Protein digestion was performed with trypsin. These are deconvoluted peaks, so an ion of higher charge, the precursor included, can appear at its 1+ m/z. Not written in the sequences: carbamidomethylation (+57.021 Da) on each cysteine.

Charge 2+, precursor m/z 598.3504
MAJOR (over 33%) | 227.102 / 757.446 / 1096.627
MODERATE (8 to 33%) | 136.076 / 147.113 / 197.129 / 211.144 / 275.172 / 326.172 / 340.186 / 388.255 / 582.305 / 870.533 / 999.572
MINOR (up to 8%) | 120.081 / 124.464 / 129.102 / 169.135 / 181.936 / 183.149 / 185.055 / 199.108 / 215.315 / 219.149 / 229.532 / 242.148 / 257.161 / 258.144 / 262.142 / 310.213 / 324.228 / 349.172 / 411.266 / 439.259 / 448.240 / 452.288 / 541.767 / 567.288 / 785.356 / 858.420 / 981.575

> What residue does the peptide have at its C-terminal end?
Residue: lysine (K).

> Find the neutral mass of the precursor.
Multiplying (m/z − 1.00728) by 2 gives a neutral mass of 1194.686 Da.

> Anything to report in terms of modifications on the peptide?
No modification to report.

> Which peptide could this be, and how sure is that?
VPELPLVVSDK (prob. 0.99)

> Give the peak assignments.
147.113 = y1 | 262.142 = y2 | 349.172 = y3 | 448.240 = y4 | 757.446 = y7 | 870.533 = y8 | 999.572 = y9 | 1096.627 = y10 | 197.129 = b2 | 326.172 = b3 | 439.259 = b4 | 129.102 = y1-H2O | 981.575 = y9-H2O | 169.135 = a2 | 183.149 = internal LP-CO | 199.108 = internal PE-CO | 211.144 = internal LP | 227.102 = internal PE | 310.213 = internal PLV | 324.228 = internal LPL | 340.186 = internal PEL

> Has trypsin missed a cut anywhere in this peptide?
There are none.

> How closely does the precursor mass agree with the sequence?
m/z calculated: 598.3503. Resulting error: +0.2 ppm.

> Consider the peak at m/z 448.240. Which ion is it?
m/z 448.240 is labelled y4, which refers to the last 4 residues (VSDK), charge 1+.

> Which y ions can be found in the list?
y1, y2, y3, y4, y7, y8, y9 and y10.